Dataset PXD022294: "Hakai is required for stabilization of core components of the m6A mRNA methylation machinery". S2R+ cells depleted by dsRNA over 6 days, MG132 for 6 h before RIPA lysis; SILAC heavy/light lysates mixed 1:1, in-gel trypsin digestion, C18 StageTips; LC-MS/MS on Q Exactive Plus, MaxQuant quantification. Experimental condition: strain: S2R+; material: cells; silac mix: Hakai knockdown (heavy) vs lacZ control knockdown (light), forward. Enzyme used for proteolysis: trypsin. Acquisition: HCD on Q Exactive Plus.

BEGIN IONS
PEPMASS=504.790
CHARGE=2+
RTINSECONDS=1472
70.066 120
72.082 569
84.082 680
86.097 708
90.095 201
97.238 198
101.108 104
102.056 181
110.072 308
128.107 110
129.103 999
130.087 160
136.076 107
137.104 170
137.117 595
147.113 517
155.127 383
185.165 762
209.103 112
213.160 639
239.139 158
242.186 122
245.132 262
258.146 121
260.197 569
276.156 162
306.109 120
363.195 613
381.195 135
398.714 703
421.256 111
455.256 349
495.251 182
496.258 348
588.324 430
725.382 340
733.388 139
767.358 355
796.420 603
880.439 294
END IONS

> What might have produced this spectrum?
VLAHGFTQK(+8.01)
Probability correct: 99%
Lower-ranked matches: none found

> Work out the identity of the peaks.
155.13 is y1, 588.32 is y5, 725.38 is y6, 363.20 is y6 2+, 796.42 is y7, 398.71 is y7 2+, 455.26 is y8 2+, 213.16 is b2, 421.26 is b4, 137.12 is y1-H2O, 185.17 is a2, 209.10 is internal AH, 72.08 is imm V, 86.10 is imm L/I, 110.07 is imm H